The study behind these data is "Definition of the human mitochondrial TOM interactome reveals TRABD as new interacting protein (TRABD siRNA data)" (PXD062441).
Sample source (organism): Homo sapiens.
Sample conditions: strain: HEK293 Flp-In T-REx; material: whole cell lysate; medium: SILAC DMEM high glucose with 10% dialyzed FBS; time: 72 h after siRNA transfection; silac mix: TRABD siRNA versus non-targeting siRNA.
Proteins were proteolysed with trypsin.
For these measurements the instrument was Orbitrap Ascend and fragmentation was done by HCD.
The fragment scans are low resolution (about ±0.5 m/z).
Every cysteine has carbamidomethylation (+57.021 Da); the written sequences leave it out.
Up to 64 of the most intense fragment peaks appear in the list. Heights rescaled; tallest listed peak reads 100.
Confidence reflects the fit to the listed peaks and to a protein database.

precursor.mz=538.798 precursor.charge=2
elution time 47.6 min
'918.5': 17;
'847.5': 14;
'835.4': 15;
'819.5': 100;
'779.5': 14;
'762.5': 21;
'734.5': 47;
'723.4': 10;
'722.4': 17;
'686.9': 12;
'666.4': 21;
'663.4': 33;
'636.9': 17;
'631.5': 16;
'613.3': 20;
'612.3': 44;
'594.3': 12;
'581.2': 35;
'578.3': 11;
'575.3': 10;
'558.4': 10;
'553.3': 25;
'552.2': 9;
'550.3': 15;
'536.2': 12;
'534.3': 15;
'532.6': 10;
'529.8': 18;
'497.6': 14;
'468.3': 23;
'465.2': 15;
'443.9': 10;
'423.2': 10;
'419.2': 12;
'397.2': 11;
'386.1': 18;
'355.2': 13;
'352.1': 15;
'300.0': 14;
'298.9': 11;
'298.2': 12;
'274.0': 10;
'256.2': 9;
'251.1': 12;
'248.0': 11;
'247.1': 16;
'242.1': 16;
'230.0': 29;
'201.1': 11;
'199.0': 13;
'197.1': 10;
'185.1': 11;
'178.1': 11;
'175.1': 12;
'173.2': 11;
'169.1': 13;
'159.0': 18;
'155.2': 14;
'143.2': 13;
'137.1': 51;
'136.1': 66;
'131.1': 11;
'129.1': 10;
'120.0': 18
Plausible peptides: {"ASVGMYLISK(+8.01)": "almost certain"}
Chemical formula: C42[13C]6H81N9[15N]2O14S | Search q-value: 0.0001 | Protein's organism: Homo sapiens | Measured neutral mass: 1075.581 Da | Order taken from the database: A1-S2
Fragment ions: y1 (155.2) | y2 (242.1) | y3 (355.2) | y4 (468.3) | y5 (631.5) | y6 (762.5) | y7 (819.5) | y8 (918.5) | b2 (159.0) | b7 (722.4) | b8 (835.4) | a2 (131.1) | a3 (230.0) | prec-18(2+) (529.8) | imm. Y (136.1) | b7 13C (723.4)